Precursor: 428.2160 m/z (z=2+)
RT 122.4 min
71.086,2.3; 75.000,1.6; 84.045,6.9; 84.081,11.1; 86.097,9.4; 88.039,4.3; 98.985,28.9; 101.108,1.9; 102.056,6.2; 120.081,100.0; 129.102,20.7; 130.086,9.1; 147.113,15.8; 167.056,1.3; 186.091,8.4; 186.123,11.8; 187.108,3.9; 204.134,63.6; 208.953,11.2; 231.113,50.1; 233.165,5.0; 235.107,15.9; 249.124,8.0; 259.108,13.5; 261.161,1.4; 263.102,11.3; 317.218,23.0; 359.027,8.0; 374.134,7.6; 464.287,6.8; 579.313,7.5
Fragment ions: imm(F) = 120.081; y(2) = 204.134; y(3) = 317.218; y(1)-H2O = 129.102; int FD-CO = 235.107; y(1) = 147.113; b(2)-H2O = 259.108; y(2)-H2O = 186.123; int FD = 263.102; imm(K-NH3) = 84.081; imm(L/I) = 86.097; y(1)-NH3 = 130.086; a(2) = 249.124; b(3)-H2O = 374.134; y(5) = 579.313; imm(E-H2O) = 84.045; y(4) = 464.287; a(1) = 102.056; int FL-CO = 233.165; imm(D) = 88.039; y(2)-NH3 = 187.108; imm(K) = 101.108; int FL = 261.161
Putative peptide: EFDFLGK [99%]
Formula: C41H58N8O12 | Calculated monoisotopic mass: 854.4174 Da | Precursor mass error: +0.0 ppm | Matched intensity: 77% | Cleavages seen: 5 of 6 | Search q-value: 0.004 | Observed mass: 854.417 Da | Cleavage: one end was not made by the enzyme

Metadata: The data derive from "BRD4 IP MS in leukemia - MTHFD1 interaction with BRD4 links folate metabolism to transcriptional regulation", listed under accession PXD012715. Sample source (organism): Homo sapiens. Sample conditions: material: nuclear extract of leukemia cells; treatment: anti-BRD4 pull-down; extract: BRD4 immunopurification, on-bead digest. Peptides were generated by digestion with trypsin. Acquisition details: instrument Q Exactive, fragmentation HCD.